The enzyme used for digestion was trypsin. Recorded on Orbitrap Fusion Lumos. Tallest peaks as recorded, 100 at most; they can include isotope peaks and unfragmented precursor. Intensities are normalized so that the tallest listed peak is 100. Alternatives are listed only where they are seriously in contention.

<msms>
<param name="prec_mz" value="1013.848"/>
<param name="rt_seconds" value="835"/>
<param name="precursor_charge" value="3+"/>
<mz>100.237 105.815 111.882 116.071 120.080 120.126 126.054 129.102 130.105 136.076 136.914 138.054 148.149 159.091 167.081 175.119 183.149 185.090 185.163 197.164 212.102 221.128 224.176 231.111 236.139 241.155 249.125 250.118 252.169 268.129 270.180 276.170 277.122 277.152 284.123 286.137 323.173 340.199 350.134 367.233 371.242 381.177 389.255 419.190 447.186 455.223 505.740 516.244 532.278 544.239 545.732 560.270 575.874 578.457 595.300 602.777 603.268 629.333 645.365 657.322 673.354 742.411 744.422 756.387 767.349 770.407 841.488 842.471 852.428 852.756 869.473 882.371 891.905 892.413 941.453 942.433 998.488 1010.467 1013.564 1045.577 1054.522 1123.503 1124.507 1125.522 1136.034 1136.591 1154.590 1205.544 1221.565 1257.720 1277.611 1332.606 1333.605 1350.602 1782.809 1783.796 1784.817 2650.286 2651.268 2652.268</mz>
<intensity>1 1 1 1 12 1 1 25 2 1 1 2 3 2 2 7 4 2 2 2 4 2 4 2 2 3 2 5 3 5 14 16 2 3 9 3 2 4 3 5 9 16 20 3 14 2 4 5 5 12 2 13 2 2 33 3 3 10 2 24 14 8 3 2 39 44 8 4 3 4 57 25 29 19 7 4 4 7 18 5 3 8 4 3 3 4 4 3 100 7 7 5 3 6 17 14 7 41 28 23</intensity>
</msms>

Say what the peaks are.
175.12 → y1 +R
595.30 → y4 +FC(+57.02)I
767.35 → y6 +GD
882.37 → y7 +D
1010.47 → y8 +K
505.74 → y8++
1221.57 → y10 +PN
1350.60 → y11 +E
1782.81 → y15
891.91 → y15++
941.45 → y16++ +V
1054.52 → y18++ +IL
1277.61 → y22++
276.17 → b2 +FK
389.26 → b3 +L
1045.58 → b9
1257.72 → b11 +LV
602.78 → y10-NH3++
1332.61 → y11-H2O
371.24 → b3-H2O
167.08 → int PS-H2O
185.09 → int PS
212.10 → int PN
221.13 → int TF-CO
231.11 → int TF-H2O
249.13 → int TF
268.13 → int PST-H2O
277.15 → int YI
284.12 → int PGE
286.14 → int PST
340.20 → int PNK
350.13 → int GEY
381.18 → int PPGE
447.19 → int PGEY
455.22 → int PNKD
544.24 → int PPGEY
560.27 → int PGEYI
657.32 → int PPGEYI
673.35 → int PGEYIL
120.08 → immonium F
136.08 → immonium Y
892.41 → y15++ isotope
1333.61 → y11-H2O isotope

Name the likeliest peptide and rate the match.
1. FKLPPGEYILVPSTFEPNKDGDFC(+57.02)IR [secure, 99%]